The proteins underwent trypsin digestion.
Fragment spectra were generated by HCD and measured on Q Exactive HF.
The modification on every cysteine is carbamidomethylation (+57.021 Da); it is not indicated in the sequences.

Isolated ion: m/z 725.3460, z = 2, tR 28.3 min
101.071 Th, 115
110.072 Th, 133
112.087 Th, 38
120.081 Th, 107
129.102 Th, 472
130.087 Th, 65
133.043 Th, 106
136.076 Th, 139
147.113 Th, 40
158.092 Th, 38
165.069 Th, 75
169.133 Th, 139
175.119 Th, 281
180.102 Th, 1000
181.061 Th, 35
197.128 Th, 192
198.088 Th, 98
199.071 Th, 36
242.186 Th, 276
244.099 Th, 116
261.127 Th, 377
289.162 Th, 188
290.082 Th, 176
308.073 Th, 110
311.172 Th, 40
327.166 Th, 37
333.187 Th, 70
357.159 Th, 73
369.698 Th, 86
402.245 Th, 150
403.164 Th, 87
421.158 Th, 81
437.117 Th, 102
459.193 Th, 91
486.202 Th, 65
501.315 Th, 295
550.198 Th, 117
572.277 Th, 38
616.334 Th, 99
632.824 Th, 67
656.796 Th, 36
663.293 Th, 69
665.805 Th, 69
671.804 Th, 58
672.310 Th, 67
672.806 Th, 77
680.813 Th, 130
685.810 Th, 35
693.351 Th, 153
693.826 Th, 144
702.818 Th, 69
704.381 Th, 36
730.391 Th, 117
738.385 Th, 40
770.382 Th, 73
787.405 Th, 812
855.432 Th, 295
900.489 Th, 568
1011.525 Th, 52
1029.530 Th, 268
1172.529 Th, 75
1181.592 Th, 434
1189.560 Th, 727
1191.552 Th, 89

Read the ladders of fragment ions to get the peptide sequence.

The precursor ion (m/z 725.3460, charge 2+) has a neutral mass of 1448.677 Da.

For the y series, read from the C-terminus and start from water plus a proton (19.018):
y1 175.119: +156.101 = R
y2 289.162: +114.043 = N
y3 402.245: +113.083 = L/I
y4 501.315: +99.070 = V
y5 616.334: +115.019 = D
y6 730.391: +114.057 = N
y7 787.405: +57.014 = G
y8 900.489: +113.084 = L/I
y9 1029.530: +129.041 = E
y10 1189.560: +160.030 = C(+57.02)
Last y -> MH+ (whole peptide): 260.12 = a gap (could be L/I + M(+15.99), or P + Y, in either order)

In the b series, reading runs from the N-terminus and begins at a proton (1.007):
b2 261.127: +260.120 = a gap (could be L/I + M(+15.99), or P + Y, in either order)
b3 421.158: +160.031 = C(+57.02)
b4 550.198: +129.040 = E

Partial sequence: {260.120}CELGNDVLNR. Any L could be I.

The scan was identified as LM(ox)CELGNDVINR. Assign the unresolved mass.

260.120 = LM(ox) (calculated 260.119)
Peptide mass: 1448.675 Da (calculated).

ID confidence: secure
Fragment matches:
- 112.087: imm(R-NH3)
- 133.043: imm(C(cam))
- 158.092: y1-NH3
- 175.119: y1
- 197.128: b2-CH4SO
- 261.127: b2
- 289.162: y2
- 290.082: int(CE)
- 308.073: int(M(ox)C)
- 357.159: b3-CH4SO
- 402.245: y3
- 403.164: int(CEL)
- 421.158: b3
- 437.117: int(M(ox)CE)
- 486.202: b4-CH4SO
- 501.315: y4
- 550.198: b4
- 616.334: y5
- 730.391: y6
- 770.382: y7-NH3
- 787.405: y7
- 900.489: y8
- 1011.525: y9-H2O
- 1029.530: y9
- 1172.529: y10-NH3
- 1189.560: y10